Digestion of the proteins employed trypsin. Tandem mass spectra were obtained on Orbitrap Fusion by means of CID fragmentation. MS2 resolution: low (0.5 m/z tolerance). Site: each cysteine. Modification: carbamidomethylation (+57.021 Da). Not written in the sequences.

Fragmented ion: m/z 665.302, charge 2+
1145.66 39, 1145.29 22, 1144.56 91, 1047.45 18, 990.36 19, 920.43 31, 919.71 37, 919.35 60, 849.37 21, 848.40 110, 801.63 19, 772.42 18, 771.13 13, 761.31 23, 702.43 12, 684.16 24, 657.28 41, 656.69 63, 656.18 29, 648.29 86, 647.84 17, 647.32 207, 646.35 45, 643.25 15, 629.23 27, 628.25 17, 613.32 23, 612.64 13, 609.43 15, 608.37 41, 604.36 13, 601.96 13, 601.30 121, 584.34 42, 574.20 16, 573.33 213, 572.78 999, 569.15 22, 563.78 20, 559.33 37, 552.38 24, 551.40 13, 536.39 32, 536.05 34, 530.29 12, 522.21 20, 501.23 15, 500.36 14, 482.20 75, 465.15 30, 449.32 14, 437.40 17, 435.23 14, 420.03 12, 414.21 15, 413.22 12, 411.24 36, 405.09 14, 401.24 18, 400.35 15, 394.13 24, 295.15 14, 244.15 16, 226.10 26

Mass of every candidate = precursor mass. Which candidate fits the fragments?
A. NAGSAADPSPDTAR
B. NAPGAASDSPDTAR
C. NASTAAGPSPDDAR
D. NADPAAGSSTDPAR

B, which is NAPGAASDSPDTAR. b and y ions that find a matching peak: 10 for A, 15 for B, 4 for C and 7 for D.

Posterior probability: 99%
Matched peaks: 572.78 y12^2+, 848.40 y8, 1144.56 y12, 482.20 b6, 919.35 y9, 646.35 y6, 608.37 y13^2+, 559.33 y5, 411.24 b5, 465.15 b6-NH3, 629.23 y6-NH3, 394.13 b5-NH3, 552.38 b7-NH3, 761.31 y7, 849.37 y8 iso1, 563.78 y12-H2O^2+